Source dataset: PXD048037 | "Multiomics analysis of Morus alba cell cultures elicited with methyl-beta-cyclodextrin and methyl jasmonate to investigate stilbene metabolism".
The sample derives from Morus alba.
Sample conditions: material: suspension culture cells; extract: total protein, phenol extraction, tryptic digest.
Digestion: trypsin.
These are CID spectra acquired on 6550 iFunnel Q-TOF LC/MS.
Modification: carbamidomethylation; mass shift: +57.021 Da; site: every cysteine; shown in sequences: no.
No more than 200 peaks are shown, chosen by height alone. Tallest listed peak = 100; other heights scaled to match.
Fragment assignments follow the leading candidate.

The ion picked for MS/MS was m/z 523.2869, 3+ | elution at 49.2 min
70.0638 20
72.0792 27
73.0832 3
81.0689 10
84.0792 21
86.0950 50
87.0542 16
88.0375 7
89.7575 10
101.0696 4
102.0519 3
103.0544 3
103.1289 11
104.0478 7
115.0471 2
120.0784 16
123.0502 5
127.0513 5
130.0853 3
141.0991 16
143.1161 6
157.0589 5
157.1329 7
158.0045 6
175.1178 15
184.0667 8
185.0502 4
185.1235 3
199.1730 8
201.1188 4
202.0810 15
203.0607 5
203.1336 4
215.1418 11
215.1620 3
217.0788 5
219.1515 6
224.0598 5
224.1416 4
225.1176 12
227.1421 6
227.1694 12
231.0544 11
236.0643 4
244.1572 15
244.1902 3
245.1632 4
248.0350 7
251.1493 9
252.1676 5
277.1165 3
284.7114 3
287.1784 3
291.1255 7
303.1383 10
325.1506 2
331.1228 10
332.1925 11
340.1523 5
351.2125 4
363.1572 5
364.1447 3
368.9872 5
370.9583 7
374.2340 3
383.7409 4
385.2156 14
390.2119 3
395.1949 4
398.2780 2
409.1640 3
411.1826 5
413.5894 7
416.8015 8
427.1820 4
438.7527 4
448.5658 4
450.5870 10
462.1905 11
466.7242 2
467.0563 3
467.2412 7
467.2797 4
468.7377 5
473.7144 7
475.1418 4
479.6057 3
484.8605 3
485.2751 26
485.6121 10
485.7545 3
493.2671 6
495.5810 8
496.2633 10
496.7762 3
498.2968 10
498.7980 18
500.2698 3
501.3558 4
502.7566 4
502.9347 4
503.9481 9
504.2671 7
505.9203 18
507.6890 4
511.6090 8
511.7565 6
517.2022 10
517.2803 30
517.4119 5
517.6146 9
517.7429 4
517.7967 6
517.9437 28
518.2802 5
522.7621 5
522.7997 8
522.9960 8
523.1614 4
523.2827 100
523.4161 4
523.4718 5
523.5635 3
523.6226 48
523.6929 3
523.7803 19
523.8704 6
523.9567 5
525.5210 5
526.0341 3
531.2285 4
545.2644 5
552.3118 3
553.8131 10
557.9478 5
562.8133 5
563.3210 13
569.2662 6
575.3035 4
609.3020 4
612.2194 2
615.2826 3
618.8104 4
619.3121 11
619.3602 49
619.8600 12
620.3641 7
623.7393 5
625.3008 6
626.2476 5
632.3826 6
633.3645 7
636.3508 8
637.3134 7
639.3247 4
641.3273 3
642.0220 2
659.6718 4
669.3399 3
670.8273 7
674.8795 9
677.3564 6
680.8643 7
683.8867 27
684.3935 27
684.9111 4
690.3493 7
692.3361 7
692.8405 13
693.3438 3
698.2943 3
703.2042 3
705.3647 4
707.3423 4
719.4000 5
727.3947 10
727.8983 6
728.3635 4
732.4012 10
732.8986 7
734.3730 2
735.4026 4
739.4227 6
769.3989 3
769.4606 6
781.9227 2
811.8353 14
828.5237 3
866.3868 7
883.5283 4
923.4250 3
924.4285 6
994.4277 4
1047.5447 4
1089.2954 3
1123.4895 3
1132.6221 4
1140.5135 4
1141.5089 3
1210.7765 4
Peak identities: 175.1178 = y1 +R, 252.1676 = y4²⁺ +SLK, 632.3826 = y5 +E, 385.2156 = y6²⁺ +H, 498.2968 = y8²⁺ +LL, 562.8133 = y9²⁺ +E, 619.3602 = y10²⁺ +L, 683.8867 = y11²⁺ +E, 727.3947 = y12²⁺ +S, 202.0810 = b2 +NS, 331.1228 = b3 +E, 468.7377 = b8²⁺, 553.8131 = y9-H2O²⁺, 674.8795 = y11-H2O²⁺, 427.1820 = b4-NH3, 87.0542 = a1, 517.2803 = p-H2O³⁺, 523.2827 = p³⁺, 84.0792 = imm K-NH3, 86.0950 = imm L/I, 517.6146 = p-H2O³⁺ iso1, 619.8600 = y10²⁺ iso1, 620.3641 = y10²⁺ iso2, 684.3935 = y11²⁺ iso1, 727.8983 = y12²⁺ iso1
Matches:
- NSELELLHESLKR (secure, 99%)
Modified residues: none
Calculated monoisotopic mass: 1566.8366 Da
Precursor mass error: +1.5 ppm
Explained intensity: 29%
Backbone bonds with an ion: 9 of 12
Protein: Uncharacterized protein (L484_009331, W9R374)
Position in protein: 795-807
Neutral mass: 1566.839 Da
Residues the ladder does not order: S10-K12